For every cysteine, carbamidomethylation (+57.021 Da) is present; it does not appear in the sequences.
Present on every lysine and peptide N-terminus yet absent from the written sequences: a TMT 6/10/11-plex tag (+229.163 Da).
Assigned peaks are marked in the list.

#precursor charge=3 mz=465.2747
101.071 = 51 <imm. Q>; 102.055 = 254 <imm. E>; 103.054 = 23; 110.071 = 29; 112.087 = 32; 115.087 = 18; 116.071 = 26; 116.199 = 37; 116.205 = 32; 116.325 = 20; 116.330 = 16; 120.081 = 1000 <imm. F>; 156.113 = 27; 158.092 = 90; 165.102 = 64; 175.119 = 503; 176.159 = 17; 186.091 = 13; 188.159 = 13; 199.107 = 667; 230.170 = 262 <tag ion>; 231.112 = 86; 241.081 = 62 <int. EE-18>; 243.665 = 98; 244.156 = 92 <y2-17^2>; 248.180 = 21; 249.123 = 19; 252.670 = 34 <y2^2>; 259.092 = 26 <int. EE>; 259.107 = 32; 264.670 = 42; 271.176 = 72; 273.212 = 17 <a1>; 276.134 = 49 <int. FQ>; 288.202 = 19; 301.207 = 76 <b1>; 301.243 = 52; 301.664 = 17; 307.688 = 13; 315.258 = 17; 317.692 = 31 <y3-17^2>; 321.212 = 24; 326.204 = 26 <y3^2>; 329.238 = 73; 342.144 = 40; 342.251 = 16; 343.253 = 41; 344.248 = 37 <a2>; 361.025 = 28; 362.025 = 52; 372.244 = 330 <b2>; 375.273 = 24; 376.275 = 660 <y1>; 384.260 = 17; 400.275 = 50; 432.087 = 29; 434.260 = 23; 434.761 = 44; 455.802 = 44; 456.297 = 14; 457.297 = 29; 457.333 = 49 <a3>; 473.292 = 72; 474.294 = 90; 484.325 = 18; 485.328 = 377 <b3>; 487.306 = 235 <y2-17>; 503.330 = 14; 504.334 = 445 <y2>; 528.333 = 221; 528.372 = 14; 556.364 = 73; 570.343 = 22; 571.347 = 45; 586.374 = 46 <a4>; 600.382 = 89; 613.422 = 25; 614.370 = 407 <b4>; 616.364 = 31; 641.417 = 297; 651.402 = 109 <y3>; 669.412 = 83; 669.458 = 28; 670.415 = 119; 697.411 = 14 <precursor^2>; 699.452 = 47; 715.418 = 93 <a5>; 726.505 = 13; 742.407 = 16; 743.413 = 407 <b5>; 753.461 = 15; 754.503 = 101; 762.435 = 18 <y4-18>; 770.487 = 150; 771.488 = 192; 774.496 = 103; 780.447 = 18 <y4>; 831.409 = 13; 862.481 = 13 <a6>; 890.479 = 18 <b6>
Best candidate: AAIEEFQK (prob. 0.99)
Mods: only the fixed ones
Cleavages seen: 7 of 7
Source protein: ATP synthase subunit alpha (atpA, A0A6P1ZNI9)
Protein's organism: Oceanidesulfovibrio marinus
Observed mass: 1392.802 Da

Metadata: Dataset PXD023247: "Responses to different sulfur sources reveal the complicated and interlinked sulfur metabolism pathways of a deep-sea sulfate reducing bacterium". The sample was obtained from Oceanidesulfovibrio marinus. The sample: run type: fraction series; strain: CS1; material: cells. The protein sample was treated with trypsin for digestion. Fragmentation was carried out by HCD, with Q Exactive Plus as the instrument.